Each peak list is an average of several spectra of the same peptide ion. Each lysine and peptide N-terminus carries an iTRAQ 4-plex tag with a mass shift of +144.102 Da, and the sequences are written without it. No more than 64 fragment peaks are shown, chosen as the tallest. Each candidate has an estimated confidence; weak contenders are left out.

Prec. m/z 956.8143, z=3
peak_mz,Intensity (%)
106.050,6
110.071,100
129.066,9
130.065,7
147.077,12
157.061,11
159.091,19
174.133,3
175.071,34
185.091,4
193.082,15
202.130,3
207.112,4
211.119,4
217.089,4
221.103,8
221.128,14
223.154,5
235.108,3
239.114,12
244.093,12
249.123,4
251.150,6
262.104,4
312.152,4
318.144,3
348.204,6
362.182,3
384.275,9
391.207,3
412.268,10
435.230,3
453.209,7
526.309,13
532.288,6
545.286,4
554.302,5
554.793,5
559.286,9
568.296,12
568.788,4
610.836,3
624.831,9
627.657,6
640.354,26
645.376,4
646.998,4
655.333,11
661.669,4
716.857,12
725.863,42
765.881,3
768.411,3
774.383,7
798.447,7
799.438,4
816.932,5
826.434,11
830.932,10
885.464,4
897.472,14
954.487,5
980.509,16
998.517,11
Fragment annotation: y1 (106.050) | imm H (110.071) | imm W (159.091) | a1 (174.133) | y2-H2O (175.071) | y2 (193.082) | b1 (202.130) | internal FS-CO (207.112) | internal TH-CO (211.119) | internal TH-H2O (221.103) | internal TF-CO (221.128) | internal HL-CO (223.154) | internal FS (235.108) | internal TH (239.114) | internal TF (249.123) | internal HL (251.150) | y3-H2O (262.104) | internal PLH (348.204) | a3 (384.275) | b3 (412.268) | internal HLSD (453.209) | b4 (526.309) | b9-H2O^2 (559.286) | b9^2 (568.296) | b9^2 isotope (568.788) | b10^2 (624.831) | b5 (640.354) | b12-H2O^2 (716.857) | b12^2 (725.863) | b13-NH3^2 (765.881) | b13^2 (774.383) | a6 (798.447) | a6 isotope (799.438) | b6 (826.434) | b14^2 (830.932) | b7 (897.472) | b8-H2O (980.509) | b8 (998.517)
Call: GPLNNWATHLSDPLHTTIIDTFSSS (confidence 0.99)
Modified residues: only the fixed ones; Matched intensity: 77%

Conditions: Sample species: Arabidopsis thaliana. Fragmentation technique: HCD.